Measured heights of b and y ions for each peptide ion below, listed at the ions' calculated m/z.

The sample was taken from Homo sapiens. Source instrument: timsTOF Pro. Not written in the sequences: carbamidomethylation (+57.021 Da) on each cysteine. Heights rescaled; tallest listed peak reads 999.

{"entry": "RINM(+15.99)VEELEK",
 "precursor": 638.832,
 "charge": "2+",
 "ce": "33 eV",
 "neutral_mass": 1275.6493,
 "data": [[270.192, 394, "b2"], [276.155, 480, "y2"], [384.235, 432, "b3"], [389.239, 500, "y3"], [518.282, 509, "y4"], [531.271, 643, "b4"], [630.339, 596, "b5"], [647.325, 423, "y5"], [759.382, 432, "b6"], [888.424, 999, "b7"], [893.428, 106, "y7"], [1001.508, 211, "b8"], [1007.471, 346, "y8"], [1130.551, 528, "b9"]]}

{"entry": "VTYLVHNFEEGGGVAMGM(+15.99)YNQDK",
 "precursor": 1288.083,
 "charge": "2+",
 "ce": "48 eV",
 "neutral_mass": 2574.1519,
 "data": [[364.187, 999, "b3"], [504.241, 635, "y4"], [576.339, 681, "b5"], [667.305, 623, "y5"], [713.398, 694, "b6"], [814.340, 388, "y6"], [827.441, 823, "b7"], [1286.550, 564, "y12"], [1289.616, 235, "b11"], [1343.572, 329, "y13"], [1573.765, 235, "b15"]]}

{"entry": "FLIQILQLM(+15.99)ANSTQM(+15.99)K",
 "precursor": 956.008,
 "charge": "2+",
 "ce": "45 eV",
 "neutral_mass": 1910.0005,
 "data": [[261.160, 999, "b2"], [294.148, 475, "y2"], [374.244, 456, "b3"], [422.207, 204, "y3"], [502.302, 921, "b4"], [523.254, 213, "y4"], [610.286, 630, "y5"], [615.386, 524, "b5"], [724.329, 592, "y6"], [728.471, 330, "b6"], [795.367, 242, "y7"], [856.529, 349, "b7"], [942.402, 543, "y8"], [1055.486, 233, "y9"], [1116.649, 242, "b9"], [1183.545, 213, "y10"], [1296.629, 271, "y11"], [1409.713, 223, "y12"]]}

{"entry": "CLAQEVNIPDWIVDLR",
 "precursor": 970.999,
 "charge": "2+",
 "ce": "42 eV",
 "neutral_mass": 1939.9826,
 "data": [[274.122, 748, "b2"], [288.203, 343, "y2"], [345.159, 236, "b3"], [403.230, 381, "y3"], [473.218, 348, "b4"], [502.298, 290, "y4"], [602.260, 999, "b5"], [615.382, 294, "y5"], [701.329, 265, "b6"], [801.462, 294, "y6"], [815.372, 275, "b7"], [916.489, 135, "y7"], [928.456, 555, "b8"], [1013.541, 883, "y8"], [1025.508, 101, "b9"], [1126.625, 169, "y9"], [1240.668, 217, "y10"], [1339.737, 106, "y11"]]}

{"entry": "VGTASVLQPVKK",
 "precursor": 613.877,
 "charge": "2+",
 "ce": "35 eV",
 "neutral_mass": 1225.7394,
 "data": [[275.208, 560, "y2"], [329.182, 560, "b4"], [374.276, 534, "y3"], [416.214, 250, "b5"], [471.329, 999, "y4"], [599.388, 405, "y5"], [712.472, 810, "y6"], [811.540, 853, "y7"], [898.572, 422, "y8"], [969.609, 379, "y9"]]}

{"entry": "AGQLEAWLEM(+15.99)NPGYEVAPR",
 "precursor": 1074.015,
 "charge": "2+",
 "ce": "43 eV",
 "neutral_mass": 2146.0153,
 "data": [[272.172, 75, "y2"], [343.209, 734, "y3"], [370.208, 442, "b4"], [442.277, 632, "y4"], [499.251, 455, "b5"], [570.288, 999, "b6"], [571.320, 306, "y5"], [734.383, 632, "y6"], [756.367, 734, "b7"], [791.405, 285, "y7"], [869.452, 299, "b8"], [888.457, 619, "y8"], [998.494, 320, "b9"], [1002.500, 435, "y9"], [1145.530, 197, "b10"], [1149.536, 292, "y10"], [1259.573, 224, "b11"], [1278.578, 238, "y11"], [1391.662, 517, "y12"], [1577.742, 238, "y13"]]}

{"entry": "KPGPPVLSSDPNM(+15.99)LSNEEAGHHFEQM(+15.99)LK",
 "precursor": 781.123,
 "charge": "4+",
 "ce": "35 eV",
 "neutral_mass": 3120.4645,
 "data": [[380.229, 582, "b4"], [407.232, 141, "y3"], [474.734, 362, "y7²⁺"], [489.766, 736, "b10²⁺"], [535.291, 178, "y4"], [543.263, 398, "y8²⁺"], [576.350, 276, "b6"], [595.314, 441, "b12²⁺"], [607.293, 999, "y10²⁺"], [664.333, 441, "y5"], [668.832, 454, "b13²⁺"], [671.814, 478, "y11²⁺"], [689.434, 343, "b7"], [725.374, 576, "b14²⁺"], [736.335, 392, "y12²⁺"], [776.466, 257, "b8"], [793.357, 251, "y13²⁺"], [811.402, 294, "y6"], [836.873, 368, "y14²⁺"], [863.499, 202, "b9"], [893.415, 251, "y15²⁺"], [948.461, 141, "y7"], [966.933, 490, "y16²⁺"], [978.525, 337, "b10"], [1023.954, 380, "y17²⁺"], [1072.480, 368, "y18²⁺"], [1085.520, 355, "y8"], [1189.621, 208, "b12"], [1213.578, 61, "y10"], [1371.629, 215, "y24²⁺"]]}

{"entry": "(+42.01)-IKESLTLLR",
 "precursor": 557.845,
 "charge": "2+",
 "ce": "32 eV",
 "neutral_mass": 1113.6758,
 "data": [[288.203, 986, "y2"], [401.287, 736, "y3"], [500.271, 565, "b4"], [502.335, 683, "y4"], [613.356, 592, "b5"], [615.419, 880, "y5"], [714.403, 565, "b6"], [827.487, 408, "b7"], [940.571, 802, "b8"], [959.588, 999, "y8"]]}

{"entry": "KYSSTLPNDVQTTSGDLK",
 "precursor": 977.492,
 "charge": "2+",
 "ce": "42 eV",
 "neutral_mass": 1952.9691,
 "data": [[432.245, 433, "y4"], [466.230, 166, "b4"], [567.277, 999, "b5"], [620.325, 833, "y6"], [680.361, 982, "b6"], [721.373, 649, "y7"], [849.431, 216, "y8"], [948.500, 799, "y9"], [1105.552, 649, "b10"], [1274.622, 782, "y12"]]}

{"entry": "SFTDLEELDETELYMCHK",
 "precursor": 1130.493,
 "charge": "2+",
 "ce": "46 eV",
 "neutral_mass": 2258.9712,
 "data": [[235.108, 717, "b2"], [444.202, 435, "y3"], [451.182, 640, "b4"], [564.266, 658, "b5"], [575.243, 999, "y4"], [693.309, 640, "b6"], [738.306, 435, "y5"], [822.352, 435, "b7"], [851.390, 410, "y6"], [935.436, 265, "b8"], [980.433, 196, "y7"], [1050.463, 768, "b9"], [1081.480, 205, "y8"], [1179.505, 384, "b10"], [1210.523, 85, "y9"], [1325.550, 282, "y10"], [1438.634, 307, "y11"], [1685.743, 265, "b14"], [1696.719, 435, "y13"]]}

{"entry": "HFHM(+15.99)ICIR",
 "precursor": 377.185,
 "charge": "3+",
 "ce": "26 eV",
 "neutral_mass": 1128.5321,
 "data": [[211.600, 640, "b3²⁺"], [285.135, 616, "b2"], [288.203, 772, "y2"], [422.194, 287, "b3"], [423.210, 371, "y6²⁺"], [448.234, 999, "y3"], [561.318, 407, "y4"], [569.229, 724, "b4"]]}

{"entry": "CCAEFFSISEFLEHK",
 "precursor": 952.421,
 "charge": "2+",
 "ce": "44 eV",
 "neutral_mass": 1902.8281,
 "data": [[284.172, 213, "y2"], [321.069, 354, "b2"], [392.106, 601, "b3"], [413.214, 393, "y3"], [521.148, 999, "b4"], [526.298, 393, "y4"], [668.217, 684, "b5"], [673.367, 383, "y5"], [802.409, 369, "y6"], [815.285, 228, "b6"], [889.441, 417, "y7"], [902.317, 116, "b7"], [1002.525, 582, "y8"], [1015.401, 184, "b8"], [1089.557, 160, "y9"], [1236.626, 325, "y10"], [1378.544, 136, "b11"], [1383.694, 131, "y11"], [1512.737, 53, "y12"], [1583.774, 218, "y13"]]}